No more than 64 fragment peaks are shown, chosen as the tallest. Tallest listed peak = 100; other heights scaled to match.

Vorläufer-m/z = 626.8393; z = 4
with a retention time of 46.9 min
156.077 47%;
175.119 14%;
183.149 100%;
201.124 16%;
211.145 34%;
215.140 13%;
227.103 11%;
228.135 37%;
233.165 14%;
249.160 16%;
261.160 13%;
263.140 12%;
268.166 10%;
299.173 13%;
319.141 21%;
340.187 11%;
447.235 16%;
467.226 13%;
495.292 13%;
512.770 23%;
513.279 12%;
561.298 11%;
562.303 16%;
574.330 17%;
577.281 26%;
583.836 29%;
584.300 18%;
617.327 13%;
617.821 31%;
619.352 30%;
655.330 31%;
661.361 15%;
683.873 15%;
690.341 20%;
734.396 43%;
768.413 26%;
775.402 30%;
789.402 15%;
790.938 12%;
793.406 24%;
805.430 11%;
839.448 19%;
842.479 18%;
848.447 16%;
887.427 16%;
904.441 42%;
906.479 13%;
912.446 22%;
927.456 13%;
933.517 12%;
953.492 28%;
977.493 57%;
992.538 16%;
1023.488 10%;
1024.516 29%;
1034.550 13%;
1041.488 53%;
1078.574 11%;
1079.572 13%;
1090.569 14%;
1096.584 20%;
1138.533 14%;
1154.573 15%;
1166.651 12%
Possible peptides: {"VAPEESPTLLTEAPLNPKANREK": 0.90}
Mods: none; Molecular formula: C109H182N30O37; Intensity explained: 13%; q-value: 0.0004; Observed mass: 2503.328 Da
Explained peaks:
617.327  y5
842.479  y7
1166.651  y10
583.836  y10²⁺
619.352  y11²⁺
683.873  y12²⁺
734.396  y13²⁺
790.938  y14²⁺
268.166  b3

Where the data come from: Protease for the digest: trypsin. Data were collected on Orbitrap Fusion Lumos.